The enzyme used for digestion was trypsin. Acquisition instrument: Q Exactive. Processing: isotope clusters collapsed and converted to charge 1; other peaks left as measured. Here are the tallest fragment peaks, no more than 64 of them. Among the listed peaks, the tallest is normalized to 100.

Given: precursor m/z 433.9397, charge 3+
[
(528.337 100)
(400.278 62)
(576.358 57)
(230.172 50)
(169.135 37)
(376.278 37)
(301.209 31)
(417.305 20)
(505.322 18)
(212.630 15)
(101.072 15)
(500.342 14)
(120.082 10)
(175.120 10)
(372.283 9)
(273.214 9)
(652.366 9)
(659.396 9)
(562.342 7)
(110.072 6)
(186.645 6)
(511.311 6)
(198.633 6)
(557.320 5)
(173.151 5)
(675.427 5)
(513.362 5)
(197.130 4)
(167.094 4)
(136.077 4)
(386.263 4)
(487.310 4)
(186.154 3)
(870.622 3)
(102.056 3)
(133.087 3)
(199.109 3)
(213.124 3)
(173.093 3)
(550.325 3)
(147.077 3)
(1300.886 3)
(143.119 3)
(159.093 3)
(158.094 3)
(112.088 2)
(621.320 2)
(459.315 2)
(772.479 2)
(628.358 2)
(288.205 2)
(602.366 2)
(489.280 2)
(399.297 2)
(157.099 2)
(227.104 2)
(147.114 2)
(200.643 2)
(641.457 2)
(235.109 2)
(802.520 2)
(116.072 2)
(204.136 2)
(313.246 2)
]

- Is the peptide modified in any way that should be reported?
  Yes (a TMT 6/10/11-plex tag on the N-terminus and a TMT 6/10/11-plex tag on K9).

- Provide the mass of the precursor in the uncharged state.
  The neutral mass is 1298.797 Da, from (m/z − 1.00728) × 3.

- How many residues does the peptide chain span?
  9 residues in total.

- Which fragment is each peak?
  - 376.278: y1
- 675.427: y4
- 772.479: y5
- 400.278: b2
- 528.337: b4
- 372.283: a2
- 500.342: a4
- 102.056: Imm-E
- 230.172: intact tag

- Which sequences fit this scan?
  - [TMT6plex]-VAGAPEGIK[TMT6plex] | good

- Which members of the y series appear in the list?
  y1, y4 and y5.

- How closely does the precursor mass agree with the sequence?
  A theoretical m/z of 433.9394 puts the error at +0.7 ppm.

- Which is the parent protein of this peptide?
  3-methylmercaptopropionyl-CoA dehydrogenase (CNECB9_5100023, A0A1K0INL9), residues 184 to 192.

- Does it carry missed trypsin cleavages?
  Missed cleavages: none.